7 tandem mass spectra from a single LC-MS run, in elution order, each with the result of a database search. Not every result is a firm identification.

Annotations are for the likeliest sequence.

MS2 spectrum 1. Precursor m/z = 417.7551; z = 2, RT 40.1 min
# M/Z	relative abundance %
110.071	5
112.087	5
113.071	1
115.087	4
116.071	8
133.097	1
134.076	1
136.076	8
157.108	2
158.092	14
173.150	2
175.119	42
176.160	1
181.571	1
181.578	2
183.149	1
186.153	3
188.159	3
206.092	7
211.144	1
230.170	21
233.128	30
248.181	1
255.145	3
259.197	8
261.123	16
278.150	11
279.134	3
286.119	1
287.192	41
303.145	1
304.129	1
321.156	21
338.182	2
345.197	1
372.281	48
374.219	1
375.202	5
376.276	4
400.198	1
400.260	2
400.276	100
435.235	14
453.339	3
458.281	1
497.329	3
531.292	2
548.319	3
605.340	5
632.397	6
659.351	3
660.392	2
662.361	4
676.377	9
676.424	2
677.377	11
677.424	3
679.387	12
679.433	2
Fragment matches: none
Candidate sequences: unidentified
Precursor neutral mass: 833.496 Da

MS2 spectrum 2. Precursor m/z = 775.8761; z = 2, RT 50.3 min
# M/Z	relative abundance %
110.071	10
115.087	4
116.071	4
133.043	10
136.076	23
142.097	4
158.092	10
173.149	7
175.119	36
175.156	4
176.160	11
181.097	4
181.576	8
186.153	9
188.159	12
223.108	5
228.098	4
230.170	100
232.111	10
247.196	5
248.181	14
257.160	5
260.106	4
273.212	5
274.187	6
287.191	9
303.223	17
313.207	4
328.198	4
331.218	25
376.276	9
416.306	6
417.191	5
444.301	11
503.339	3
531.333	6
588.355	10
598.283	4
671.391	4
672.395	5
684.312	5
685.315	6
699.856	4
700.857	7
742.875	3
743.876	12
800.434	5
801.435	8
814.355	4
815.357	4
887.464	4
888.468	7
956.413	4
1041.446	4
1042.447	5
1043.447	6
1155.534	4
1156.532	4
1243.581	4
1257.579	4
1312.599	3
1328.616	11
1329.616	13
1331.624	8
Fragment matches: none
Candidate sequences: no reliable match
Precursor neutral mass: 1549.738 Da

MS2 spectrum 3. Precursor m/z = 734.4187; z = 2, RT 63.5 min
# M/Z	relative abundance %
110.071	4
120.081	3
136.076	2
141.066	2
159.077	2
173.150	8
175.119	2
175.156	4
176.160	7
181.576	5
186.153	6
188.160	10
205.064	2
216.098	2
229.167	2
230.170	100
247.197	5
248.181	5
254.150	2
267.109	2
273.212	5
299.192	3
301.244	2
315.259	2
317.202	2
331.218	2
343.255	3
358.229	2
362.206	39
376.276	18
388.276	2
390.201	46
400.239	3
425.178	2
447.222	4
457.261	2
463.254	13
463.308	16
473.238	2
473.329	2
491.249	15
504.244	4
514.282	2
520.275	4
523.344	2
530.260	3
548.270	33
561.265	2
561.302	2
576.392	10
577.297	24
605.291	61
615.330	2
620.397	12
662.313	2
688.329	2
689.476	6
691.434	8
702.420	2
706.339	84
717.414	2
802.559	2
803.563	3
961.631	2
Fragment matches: none
Candidate sequences: unknown
Precursor neutral mass: 1466.823 Da

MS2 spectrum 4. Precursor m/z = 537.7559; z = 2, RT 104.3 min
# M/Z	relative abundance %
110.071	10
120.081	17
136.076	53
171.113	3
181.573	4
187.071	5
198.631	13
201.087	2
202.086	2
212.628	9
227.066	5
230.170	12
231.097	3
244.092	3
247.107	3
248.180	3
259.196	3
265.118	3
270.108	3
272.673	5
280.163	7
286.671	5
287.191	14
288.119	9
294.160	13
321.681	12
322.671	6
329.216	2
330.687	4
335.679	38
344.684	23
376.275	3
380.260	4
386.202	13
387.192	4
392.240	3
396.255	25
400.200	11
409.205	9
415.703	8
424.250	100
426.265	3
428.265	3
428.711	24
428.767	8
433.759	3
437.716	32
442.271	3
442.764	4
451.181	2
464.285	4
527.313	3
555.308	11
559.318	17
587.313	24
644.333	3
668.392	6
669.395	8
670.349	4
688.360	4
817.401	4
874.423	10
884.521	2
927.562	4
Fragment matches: none
Candidate sequences: no reliable match
Precursor neutral mass: 1073.497 Da

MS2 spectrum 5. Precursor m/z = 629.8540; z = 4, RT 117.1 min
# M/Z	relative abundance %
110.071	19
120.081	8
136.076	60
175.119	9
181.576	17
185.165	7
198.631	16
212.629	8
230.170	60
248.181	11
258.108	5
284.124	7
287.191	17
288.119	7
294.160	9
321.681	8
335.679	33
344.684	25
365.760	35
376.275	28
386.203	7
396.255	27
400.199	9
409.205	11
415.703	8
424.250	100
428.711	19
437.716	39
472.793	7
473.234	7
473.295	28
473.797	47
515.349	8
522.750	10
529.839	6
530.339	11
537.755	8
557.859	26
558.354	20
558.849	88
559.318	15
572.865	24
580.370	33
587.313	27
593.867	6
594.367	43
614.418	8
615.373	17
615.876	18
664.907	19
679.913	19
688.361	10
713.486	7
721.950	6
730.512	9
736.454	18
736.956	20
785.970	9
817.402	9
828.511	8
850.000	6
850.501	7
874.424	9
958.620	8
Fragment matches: none
Candidate sequences: no confident match
Precursor neutral mass: 2515.387 Da

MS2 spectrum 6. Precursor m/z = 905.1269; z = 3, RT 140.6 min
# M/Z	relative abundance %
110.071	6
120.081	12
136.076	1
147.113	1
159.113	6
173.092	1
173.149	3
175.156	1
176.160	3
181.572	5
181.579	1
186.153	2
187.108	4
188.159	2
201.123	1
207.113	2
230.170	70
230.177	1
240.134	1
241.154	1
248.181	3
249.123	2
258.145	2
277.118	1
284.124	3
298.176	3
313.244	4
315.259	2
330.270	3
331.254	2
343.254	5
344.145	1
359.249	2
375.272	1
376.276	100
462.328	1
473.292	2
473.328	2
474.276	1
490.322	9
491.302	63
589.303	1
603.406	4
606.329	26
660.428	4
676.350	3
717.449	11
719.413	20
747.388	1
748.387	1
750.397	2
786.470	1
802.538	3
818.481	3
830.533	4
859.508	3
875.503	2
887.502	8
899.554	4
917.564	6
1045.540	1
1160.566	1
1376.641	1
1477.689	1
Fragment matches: none
Candidate sequences: unidentified
Precursor neutral mass: 2712.359 Da

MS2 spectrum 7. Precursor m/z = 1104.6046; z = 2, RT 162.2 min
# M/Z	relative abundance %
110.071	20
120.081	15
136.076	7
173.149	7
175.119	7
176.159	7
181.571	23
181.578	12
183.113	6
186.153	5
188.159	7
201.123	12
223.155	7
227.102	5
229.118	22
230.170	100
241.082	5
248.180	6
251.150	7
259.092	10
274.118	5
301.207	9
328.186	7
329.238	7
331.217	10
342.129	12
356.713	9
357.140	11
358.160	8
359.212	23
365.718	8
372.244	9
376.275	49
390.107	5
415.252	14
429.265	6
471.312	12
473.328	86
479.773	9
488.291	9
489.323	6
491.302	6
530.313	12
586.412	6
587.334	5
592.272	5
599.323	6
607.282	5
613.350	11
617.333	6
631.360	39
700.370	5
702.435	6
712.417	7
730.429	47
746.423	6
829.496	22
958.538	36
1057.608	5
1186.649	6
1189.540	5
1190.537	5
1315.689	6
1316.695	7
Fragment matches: none
Candidate sequences: none found
Precursor neutral mass: 2207.195 Da

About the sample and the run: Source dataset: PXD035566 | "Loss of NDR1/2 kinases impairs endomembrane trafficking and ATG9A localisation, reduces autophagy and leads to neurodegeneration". Species of origin: Mus musculus. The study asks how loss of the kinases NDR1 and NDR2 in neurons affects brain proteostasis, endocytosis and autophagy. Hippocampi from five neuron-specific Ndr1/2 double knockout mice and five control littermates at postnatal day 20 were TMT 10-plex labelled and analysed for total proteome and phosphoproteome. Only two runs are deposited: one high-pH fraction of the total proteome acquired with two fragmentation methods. Protease for the digest: trypsin. Precursors were fragmented using HCD; instrument: Orbitrap Eclipse.